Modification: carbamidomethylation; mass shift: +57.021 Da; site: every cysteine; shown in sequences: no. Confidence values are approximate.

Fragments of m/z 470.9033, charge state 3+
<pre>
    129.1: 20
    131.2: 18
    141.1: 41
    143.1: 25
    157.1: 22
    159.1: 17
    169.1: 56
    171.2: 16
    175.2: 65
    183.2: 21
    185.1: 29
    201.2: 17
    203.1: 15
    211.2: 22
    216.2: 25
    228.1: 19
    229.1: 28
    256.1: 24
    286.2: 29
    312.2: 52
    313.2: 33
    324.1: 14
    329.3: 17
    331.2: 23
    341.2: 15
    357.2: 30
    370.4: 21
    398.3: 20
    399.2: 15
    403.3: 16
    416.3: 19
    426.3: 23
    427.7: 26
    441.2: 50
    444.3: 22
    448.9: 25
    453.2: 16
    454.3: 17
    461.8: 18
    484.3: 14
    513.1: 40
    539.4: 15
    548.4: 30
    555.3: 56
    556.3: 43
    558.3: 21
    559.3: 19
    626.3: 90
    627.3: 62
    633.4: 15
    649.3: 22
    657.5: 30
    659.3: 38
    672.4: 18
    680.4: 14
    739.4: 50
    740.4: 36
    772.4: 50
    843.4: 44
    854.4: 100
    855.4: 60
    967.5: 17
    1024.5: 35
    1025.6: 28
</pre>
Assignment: IN[Deamidated]SAGLDLANEHR
Probability correct: 0.85
Chemical formula: C58H95N19O22 | Theoretical neutral mass: 1409.6899 Da | Bond coverage: 12 of 12 | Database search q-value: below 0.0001 | Stretches of unproven order: none
What each peak is: 175.2 (y1), 312.2 (y2), 441.2 (y3), 555.3 (y4), 626.3 (y5), 739.4 (y6), 370.4 (y6++), 854.4 (y7), 967.5 (y8), 484.3 (y8++), 1024.5 (y9), 513.1 (y9++), 548.4 (y10++), 649.3 (y12++), 229.1 (b2), 444.3 (b5), 672.4 (b7), 211.2 (b2-H2O), 201.2 (a2), 539.4 (y10-H2O++ or b6-H2O), 855.4 (y7 M+1), 1025.6 (y9 M+1)

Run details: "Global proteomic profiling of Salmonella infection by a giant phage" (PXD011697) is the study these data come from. Conditions of this sample: organism: Salmonella enterica serovar Typhimurium; material: cells; medium: M9CA medium with glucose. Peptides were generated by digestion with trypsin. The peptides were measured on Orbitrap Fusion Lumos. Low-resolution MS/MS; allow 0.5 m/z on fragment masses.